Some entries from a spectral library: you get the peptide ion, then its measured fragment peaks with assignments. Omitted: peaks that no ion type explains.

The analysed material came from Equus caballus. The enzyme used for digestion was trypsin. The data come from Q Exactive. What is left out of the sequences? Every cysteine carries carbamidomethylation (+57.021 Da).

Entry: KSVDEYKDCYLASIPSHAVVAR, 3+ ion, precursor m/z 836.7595
101.108   150 a1
110.072   564 imm(H)
133.043   122 imm(C(cam))
136.076   999 imm(Y)
171.113   112 AV internal
175.120   429 y1
199.108   195 b2-NH3
216.135   166 b2
225.099   112 SH internal
245.078   122 DE internal
246.157   124 y2
276.066   258 DC internal
296.107   205 CY-CO internal
304.141   110 PSH-H2O internal
315.204   167 b3
322.152   111 PSH internal
324.102   114 CY internal
326.699   520 y6²⁺
345.225   163 y3
370.215   175 y7²⁺
393.189   252 PSHA internal
418.742   642 y8²⁺
430.231   205 b4
439.129   196 DCY internal
444.295   326 y4
492.259   252 PSHAV internal
515.332   564 y5
559.273   201 b5
591.327   166 PSHAVV internal
644.782   118 b10²⁺
652.391   200 y6
722.335   231 b6
739.423   306 y7
818.466   113 y8-H2O
819.453   168 y8-NH3
850.434   115 b7
949.561   245 y9
1036.593   693 y10
1107.629   669 y11
1220.715   167 y12
Certainty: confident, 99%

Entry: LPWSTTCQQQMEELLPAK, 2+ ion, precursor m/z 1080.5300
101.072   47 imm(Q)
102.056   37 imm(E)
104.054   33 imm(M)
129.103   182 y1-H2O
130.087   122 y1-NH3
133.043   36 imm(C(cam))
141.103   123 PA-CO internal
147.113   324 y1
159.092   266 imm(W)
169.098   152 PA internal
183.150   192 a2
200.140   48 y2-H2O
211.145   230 b2
218.150   213 y2
256.145   117 PW-CO internal
257.125   67 QQ internal
259.093   57 EE internal
261.091   56 ME internal
284.140   175 PW internal
289.097   32 CQ internal
297.193   61 y3-H2O
315.204   999 y3
371.172   70 PWS internal
372.123   18 MEE-H2O internal
390.135   53 MEE internal
397.225   64 b3
417.155   34 CQQ internal
428.288   138 y4
484.257   54 b4
930.495   30 y8
974.443   40 b8
1102.498   39 b9
1230.558   62 b10
1619.676   46 b13
1763.834   29 y15
Certainty: confident, 98%

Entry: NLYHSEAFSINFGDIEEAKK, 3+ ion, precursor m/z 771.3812
102.056   33 imm(E)
110.072   231 imm(H)
120.081   999 imm(F)
129.103   442 y1-H2O
130.087   62 y1-NH3
136.076   138 imm(Y)
147.113   96 y1
173.129   131 SI-CO internal
183.113   61 SI-H2O internal
200.140   312 a2
201.124   100 SI internal
225.099   68 HS internal
228.135   131 b2
234.125   101 NF-CO internal
243.134   40 IE internal
259.094   43 EE internal
262.119   46 NF internal
273.135   31 YH-CO internal
275.209   104 y2
286.141   36 GDI internal
301.131   88 YH internal
312.120   29 EEA-H2O internal
320.126   73 FGD internal
329.183   29 EAK internal
330.131   40 EEA internal
346.246   120 y3
372.178   33 IEE internal
391.199   50 b3
415.184   27 GDIE internal
425.181   35 HSEA internal
434.169   55 NFGD internal
443.217   27 IEEA internal
475.289   90 y4
500.264   28 a4
518.771   32 y9²⁺
528.259   90 b4
604.333   101 y5
717.415   90 y6
726.319   44 b6-H2O
744.333   113 b6
815.371   222 b7
832.443   61 y7
889.465   226 y8
934.445   37 a8
962.438   118 b8
1031.461   197 b9-H2O
1036.533   113 y9
1049.470   115 b9
1133.553   58 y10-NH3
1150.578   112 y10
Certainty: confident, 99%

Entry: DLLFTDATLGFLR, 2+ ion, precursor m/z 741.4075
120.081   665 imm(F)
175.120   258 y1
201.124   999 a2
217.083   42 TD internal
221.129   50 FT-CO internal
229.119   837 b2
233.166   93 LF-CO internal
249.124   67 FT internal
261.160   61 LF internal
271.177   44 y2-NH3
288.204   55 y2
342.204   203 b3
435.273   23 y3
475.269   38 y4-NH3
492.294   110 y4
605.379   108 y5
706.427   108 y6
777.463   301 y7
892.493   211 y8
993.539   370 y9
1122.603   38 y10-H2O
1140.609   325 y10
1253.695   75 y11
Certainty: confident, 99%

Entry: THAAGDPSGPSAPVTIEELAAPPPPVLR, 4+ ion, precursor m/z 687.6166
102.056   122 imm(E)
110.072   96 imm(H)
141.103   49 AP-CO internal
155.082   43 GP internal
157.098   60 PS-CO internal
167.082   162 PS-H2O internal
167.118   42 PP-CO internal
169.098   48 AP internal
169.134   129 PV-CO internal
175.119   77 y1
185.093   53 PS internal
187.145   77 TI-CO internal
195.114   71 PP internal
197.129   104 PV internal
215.140   75 TI internal
224.104   170 PSG-H2O internal
239.114   240 b2
242.114   42 PSG internal
243.135   57 IE internal
259.093   109 EE internal
280.166   175 PVT-H2O internal
291.193   153 y5²⁺
298.177   139 PVT internal
310.152   139 b3
339.719   191 y6²⁺
344.183   43 TIE internal
360.160   81 b8-H2O²⁺
372.178   58 IEE internal
381.190   60 b4
388.246   268 y7²⁺
388.671   48 b9-H2O²⁺
411.262   45 PVTI internal
438.210   40 b5
480.714   41 b11-H2O²⁺
484.325   82 y4
516.232   88 b12-H2O²⁺
535.228   64 b6-H2O
540.304   64 PVTIE internal
553.238   373 b6
564.351   50 y5-NH3
581.379   237 y5
664.817   46 b15-H2O²⁺
669.347   103 PVTIEE internal
678.431   317 y6
719.311   45 b8-H2O
737.323   99 b8
758.459   62 y7-NH3
775.484   999 y7
776.336   52 b9-H2O
794.345   154 b9
846.522   169 y8
917.560   128 y9
1031.459   49 b12-H2O
1049.468   113 b12
Certainty: confident, 99%

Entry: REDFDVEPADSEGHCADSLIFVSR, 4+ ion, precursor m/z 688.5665
102.056   423 imm(E)
110.072   534 imm(H)
112.088   74 imm(R-NH3)
120.081   371 imm(F)
141.103   156 PA-CO internal
169.098   50 PA internal
175.120   213 y1
187.108   51 VS internal
195.088   99 GH internal
245.125   83 y2-NH3
262.152   125 y2
284.125   100 PAD internal
361.220   192 y3
401.179   209 b3
508.290   454 y4
621.374   169 y5
646.246   80 b5-NH3
663.275   999 b5
762.344   265 b6
821.489   132 y7
863.389   110 a7
891.386   318 b7
930.930   136 y17²⁺
936.515   102 y8
1007.551   131 y9
1167.585   253 y10
Certainty: confident, 99%